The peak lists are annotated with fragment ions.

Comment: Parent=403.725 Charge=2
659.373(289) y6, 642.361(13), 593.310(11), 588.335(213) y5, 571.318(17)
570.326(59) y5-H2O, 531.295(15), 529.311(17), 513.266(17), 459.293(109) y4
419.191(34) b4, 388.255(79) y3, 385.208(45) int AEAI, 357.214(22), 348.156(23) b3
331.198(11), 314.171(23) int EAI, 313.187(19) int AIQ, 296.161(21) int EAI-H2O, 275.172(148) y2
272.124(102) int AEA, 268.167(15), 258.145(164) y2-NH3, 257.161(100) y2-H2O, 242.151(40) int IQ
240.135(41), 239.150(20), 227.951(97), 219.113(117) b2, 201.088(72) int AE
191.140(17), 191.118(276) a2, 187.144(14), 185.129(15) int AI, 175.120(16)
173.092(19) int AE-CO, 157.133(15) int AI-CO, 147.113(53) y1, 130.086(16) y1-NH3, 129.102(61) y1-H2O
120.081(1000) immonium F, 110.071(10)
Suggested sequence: FAEAIQK
How sure: 99%
Modifications: none
Molecular formula: C37H59N9O11
Calculated mass: 805.4334 Da
Matched intensity: 90%
Bonds covered: 6 of 6
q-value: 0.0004

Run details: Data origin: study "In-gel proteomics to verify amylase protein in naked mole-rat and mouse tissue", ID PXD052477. Species listed for the study: Mus musculus and Heterocephalus glaber. The proteins had been digested by trypsin. Fragmentation was carried out by HCD, with Orbitrap Exploris 480 as the instrument.